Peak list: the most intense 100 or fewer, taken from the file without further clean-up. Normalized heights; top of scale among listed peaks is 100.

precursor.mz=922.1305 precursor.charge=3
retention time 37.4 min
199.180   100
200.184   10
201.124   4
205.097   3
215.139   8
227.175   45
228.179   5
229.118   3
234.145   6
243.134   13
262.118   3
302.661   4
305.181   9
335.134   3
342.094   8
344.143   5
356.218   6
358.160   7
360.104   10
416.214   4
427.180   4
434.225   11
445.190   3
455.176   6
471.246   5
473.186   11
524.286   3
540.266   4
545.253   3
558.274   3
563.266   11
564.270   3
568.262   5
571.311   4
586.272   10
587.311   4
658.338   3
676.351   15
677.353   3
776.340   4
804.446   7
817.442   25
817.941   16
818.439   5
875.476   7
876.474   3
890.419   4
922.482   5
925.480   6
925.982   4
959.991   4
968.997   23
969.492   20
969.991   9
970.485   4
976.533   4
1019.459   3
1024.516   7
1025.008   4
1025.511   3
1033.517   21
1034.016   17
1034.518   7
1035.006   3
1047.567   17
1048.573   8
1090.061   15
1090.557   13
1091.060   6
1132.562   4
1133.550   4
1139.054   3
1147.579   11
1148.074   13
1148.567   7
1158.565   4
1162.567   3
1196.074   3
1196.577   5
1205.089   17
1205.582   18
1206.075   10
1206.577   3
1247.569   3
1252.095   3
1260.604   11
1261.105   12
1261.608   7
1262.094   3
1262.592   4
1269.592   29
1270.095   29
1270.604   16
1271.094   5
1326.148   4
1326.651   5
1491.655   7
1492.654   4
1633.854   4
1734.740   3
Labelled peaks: 199.180: a2, 227.175: b2, 817.442: y15 2+, 968.997: y18 2+, 1033.517: y19 2+, 969.492: y18 2+ iso1, 1205.582: y22 2+ iso1, 1205.089: y22 2+, 1034.016: y19 2+ iso1, 1047.567: y10, 817.941: y15 2+ iso1, 1090.061: y20 2+, 676.351: y6, 1090.557: y20 2+ iso1, 243.134: internal LE, 1148.074: y21 2+ iso1, 1261.105: y23-H2O 2+ iso1, 1147.579: y21 2+, 434.225: y4, 473.186: internal LEDD, 563.266: y5, 1260.604: y23-H2O 2+, 200.184: a2 iso1, 586.272: b5, 360.104: internal EDD, 1206.075: y22 2+ iso2, 305.181: y3, 969.991: y18 2+ iso2, 215.139: internal LT, 342.094: internal EDD-H2O, 1048.573: y10 iso1, 1261.608: y23-H2O 2+ iso2, 804.446: y7, 1148.567: y21 2+ iso2, 1034.518: y19 2+ iso2, 358.160: internal LED, 875.476: y8, 1024.516: y19-H2O 2+, 925.480: y17 2+, 234.145: y2, 1091.060: y20 2+ iso2, 356.218: b3, 1196.577: y22-NH3 2+, 1326.651: y24 2+ iso1, 568.262: b5-H2O, 818.439: y15 2+ iso2, 471.246: b4, 344.143: internal DDL, 228.179: b2 iso1, 1326.148: y24 2+, 925.982: y17 2+ iso1, 970.485: y18 2+ iso3, 416.214: y4-H2O, 959.991: y18-H2O 2+, 976.533: y9, 201.124: internal DL-CO, 558.274: a5, 545.253: y5-H2O, 445.190: internal DLES, 658.338: y6-H2O, 1206.577: y22 2+ iso3, 564.270: y5 iso1, 1139.054: y21-NH3 2+, 524.286: y10 2+, 876.474: y8 iso1, 229.118: internal DL, 677.353: y6 iso1, 1196.074: y22-H2O 2+
Ranking:
* LLEDDLESTDTRLTDATAKLEEASK - almost certain, 99%
Mods: none; Precursor mass error: +1.3 ppm; Matched intensity: 79%; Bond coverage: 18 of 24; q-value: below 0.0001; Neutral mass: 2763.370 Da; Order not shown by the fragments: T9-D10, T11-D15, S24-K25

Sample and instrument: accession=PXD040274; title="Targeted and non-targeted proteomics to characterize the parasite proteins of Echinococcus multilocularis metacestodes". The biological source of the sample is Echinococcus multilocularis. Conditions of this sample: material: metacestode vesicle tissue; method: nanoLC C18, Q Exactive, data-dependent label-free. Proteolysis was carried out with trypsin. Fragmentation mode: HCD.